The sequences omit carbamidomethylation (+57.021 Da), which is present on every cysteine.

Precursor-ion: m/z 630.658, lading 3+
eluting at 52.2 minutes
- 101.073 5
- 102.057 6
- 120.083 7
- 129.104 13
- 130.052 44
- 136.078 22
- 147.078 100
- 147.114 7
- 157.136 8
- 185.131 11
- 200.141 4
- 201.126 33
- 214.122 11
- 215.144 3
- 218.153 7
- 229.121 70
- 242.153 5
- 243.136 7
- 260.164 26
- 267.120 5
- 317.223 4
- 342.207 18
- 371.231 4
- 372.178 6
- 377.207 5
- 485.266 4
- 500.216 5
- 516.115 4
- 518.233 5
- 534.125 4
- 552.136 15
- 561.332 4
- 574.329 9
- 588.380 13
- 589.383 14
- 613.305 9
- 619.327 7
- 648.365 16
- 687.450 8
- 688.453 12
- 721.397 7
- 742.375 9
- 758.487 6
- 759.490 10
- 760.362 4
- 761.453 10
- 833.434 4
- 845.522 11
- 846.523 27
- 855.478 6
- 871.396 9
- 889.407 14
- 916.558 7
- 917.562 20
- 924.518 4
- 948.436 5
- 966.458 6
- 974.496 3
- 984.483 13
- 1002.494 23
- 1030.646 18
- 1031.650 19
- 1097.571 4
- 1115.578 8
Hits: {"KYNAWDSTYLSALTEK": "very likely"}
Modified residues: none; Matched intensity: 13%; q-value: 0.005; Measured neutral mass: 1888.952 Da
Assignments: 147.114 y(1), 377.207 y(3), 561.332 y(5), 648.365 y(6), 761.453 y(7), 924.518 y(8), 966.458 b(8), 129.104 y(1)-H2O, 760.362 b(6)-H2O, 948.436 b(8)-H2O, 102.057 immonium E, 136.078 immonium Y
Probable second peptide in the scan: VELASAVGTLVAK, charge 2, m/z 629.38; its peaks: 218.153 y(2), 229.121 b(2), 317.223 y(3), 342.207 b(3), 588.380 y(6), 687.450 y(7), 758.487 y(8), 845.522 y(9), 916.558 y(10)

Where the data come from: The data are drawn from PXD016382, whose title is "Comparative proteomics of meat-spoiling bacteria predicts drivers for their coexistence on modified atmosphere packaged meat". Conditions of this sample: material: bacterial cells; medium: meat simulation medium; time: exponential growth phase. The proteins underwent trypsin digestion. Acquired on Q Exactive HF-X with HCD.